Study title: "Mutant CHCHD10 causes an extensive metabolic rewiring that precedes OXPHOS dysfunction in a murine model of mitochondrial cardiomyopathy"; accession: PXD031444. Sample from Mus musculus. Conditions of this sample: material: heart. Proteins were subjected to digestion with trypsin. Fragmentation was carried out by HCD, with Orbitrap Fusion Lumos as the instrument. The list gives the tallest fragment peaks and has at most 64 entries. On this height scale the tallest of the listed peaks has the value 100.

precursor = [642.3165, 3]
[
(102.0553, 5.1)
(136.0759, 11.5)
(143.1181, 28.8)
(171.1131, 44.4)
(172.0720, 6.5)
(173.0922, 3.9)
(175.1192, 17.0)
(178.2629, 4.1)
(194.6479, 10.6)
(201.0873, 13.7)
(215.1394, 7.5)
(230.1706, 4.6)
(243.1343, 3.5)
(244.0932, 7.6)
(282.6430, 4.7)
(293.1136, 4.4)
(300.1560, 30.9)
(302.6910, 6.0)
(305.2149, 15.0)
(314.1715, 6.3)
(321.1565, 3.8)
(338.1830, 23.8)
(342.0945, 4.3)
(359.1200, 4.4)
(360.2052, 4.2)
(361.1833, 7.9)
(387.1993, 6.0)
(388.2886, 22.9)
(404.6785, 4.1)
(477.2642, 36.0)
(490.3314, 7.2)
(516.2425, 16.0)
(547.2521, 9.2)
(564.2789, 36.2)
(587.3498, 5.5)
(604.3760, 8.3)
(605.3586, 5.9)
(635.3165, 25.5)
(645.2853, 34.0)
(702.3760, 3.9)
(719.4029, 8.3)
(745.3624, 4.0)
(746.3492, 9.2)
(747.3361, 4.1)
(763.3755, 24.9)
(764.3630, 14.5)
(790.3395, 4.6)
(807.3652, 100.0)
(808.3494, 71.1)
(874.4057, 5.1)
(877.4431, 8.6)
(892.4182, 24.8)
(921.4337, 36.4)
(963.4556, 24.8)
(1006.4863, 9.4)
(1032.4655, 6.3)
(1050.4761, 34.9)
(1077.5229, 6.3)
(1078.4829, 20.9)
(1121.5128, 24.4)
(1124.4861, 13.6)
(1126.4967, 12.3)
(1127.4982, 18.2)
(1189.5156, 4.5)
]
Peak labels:
175.1192 y1
338.1830 y2
564.2789 y4
282.6430 y4^2+
635.3165 y5
763.3755 y6
892.4182 y7
963.4556 y8
1078.4829 y9
877.4431 y12^2+
172.0720 b2
604.3760 b3
302.6910 b3^2+
719.4029 b4
360.2052 b4^2+
321.1565 y2-NH3
547.2521 y4-NH3
745.3624 y6-H2O
746.3492 y6-NH3
874.4057 y7-H2O
1189.5156 y10-NH3
587.3498 b3-NH3
702.3760 b4-NH3
359.1200 internal DQD
605.3586 internal GK(tmtpro)D
102.0553 Imm-E
136.0759 Imm-Y
305.2149 tag ion
ID: NGK(tmtpro)DQDAEQAPEYR
Reliability: secure, 99%
Could also be: none
Modifications: a TMTpro tag on K3; Elemental formula: C74[13C]7H126N22[15N]2O30; Theoretical neutral mass: 1923.9247 Da; Explained intensity: 33%; Backbone bonds with an ion: 11 of 13; Source protein: Myelin-oligodendrocyte glycoprotein (Mog, Q61885); Residues: 81-94; Organism: Mus musculus